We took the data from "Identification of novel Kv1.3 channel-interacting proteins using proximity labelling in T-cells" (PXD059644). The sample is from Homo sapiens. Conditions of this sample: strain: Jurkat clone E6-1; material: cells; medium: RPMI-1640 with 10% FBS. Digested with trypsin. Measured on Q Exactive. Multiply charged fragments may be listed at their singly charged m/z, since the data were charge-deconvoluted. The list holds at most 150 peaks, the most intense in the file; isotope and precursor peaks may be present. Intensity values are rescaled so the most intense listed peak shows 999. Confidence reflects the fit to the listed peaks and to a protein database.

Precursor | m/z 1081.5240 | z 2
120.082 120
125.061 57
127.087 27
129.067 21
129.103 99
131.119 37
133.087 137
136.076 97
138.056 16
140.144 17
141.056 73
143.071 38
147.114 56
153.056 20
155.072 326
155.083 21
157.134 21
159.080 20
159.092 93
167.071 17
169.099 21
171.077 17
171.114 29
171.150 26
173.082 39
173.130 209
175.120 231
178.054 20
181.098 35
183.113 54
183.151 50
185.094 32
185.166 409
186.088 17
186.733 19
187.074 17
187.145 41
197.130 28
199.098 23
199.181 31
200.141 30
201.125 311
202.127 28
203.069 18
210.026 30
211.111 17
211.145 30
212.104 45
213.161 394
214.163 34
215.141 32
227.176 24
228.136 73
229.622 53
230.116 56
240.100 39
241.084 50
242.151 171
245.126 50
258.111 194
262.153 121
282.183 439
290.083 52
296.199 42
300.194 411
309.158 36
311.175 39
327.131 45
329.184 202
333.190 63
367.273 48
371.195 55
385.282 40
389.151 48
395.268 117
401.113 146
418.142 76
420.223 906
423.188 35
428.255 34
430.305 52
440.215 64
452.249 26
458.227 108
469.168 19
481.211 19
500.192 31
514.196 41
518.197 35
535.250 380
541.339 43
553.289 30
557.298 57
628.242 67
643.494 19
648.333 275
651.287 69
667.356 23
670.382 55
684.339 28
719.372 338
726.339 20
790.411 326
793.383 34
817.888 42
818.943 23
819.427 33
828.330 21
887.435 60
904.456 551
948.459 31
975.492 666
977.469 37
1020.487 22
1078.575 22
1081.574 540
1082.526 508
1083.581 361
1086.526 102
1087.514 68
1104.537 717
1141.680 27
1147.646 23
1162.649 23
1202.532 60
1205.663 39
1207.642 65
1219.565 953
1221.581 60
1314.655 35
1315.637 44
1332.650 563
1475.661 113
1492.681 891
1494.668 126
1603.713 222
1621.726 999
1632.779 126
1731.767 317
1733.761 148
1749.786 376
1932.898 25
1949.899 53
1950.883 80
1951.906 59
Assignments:
175.120 y1 +R
262.153 y2 +S
333.190 y3 +A
420.223 y4 +S
535.250 y5 +D
648.333 y6 +L
719.372 y7 +A
790.411 y8 +A
904.456 y9 +N
975.492 y10 +A
1104.537 y11 +E
1219.565 y12 +D
1332.650 y13 +L
1492.681 y14 +C[+57.0215]
1621.726 y15 +E
1749.786 y16 +Q
1949.899 y18 +SL
213.161 b2 +VI
300.194 b3 +S
541.339 b5 +LQ
670.382 b6 +E
245.126 y2-17
887.435 y9-17
1086.526 y11-18
1087.514 y11-17
1202.532 y12-17
1475.661 y14-17
1603.713 y15-18
1731.767 y16-18
282.183 b3-18
395.268 b4-18
185.166 a2
173.130 internal-IS-28
183.113 internal-IS-18
186.088 internal-AN
201.125 internal-IS
203.069 internal-DS
230.116 internal-QE-28
240.100 internal-QE-18
242.151 internal-LQ
258.111 internal-QE
290.083 internal-EC[+57.0215]
311.175 internal-SLQ-18
329.184 internal-SLQ
371.195 internal-LQE
389.151 internal-C[+57.0215]LD
418.142 internal-QEC[+57.0215]
458.227 internal-SLQE
518.197 internal-EC[+57.0215]LD
202.127 internal-IS M+1
214.163 b2 M+1
Possible peptides:
* VISLQEC[+57.0215]LDEANAALDSASR: 0.99
PTMs: carbamidomethylation on C7 | Formula: C88H148N26O35S | Precursor mass error: +0.6 ppm | Intensity explained: 70% | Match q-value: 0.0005 | From protein: Thyroid receptor-interacting protein 11 (TRIP11, Q15643)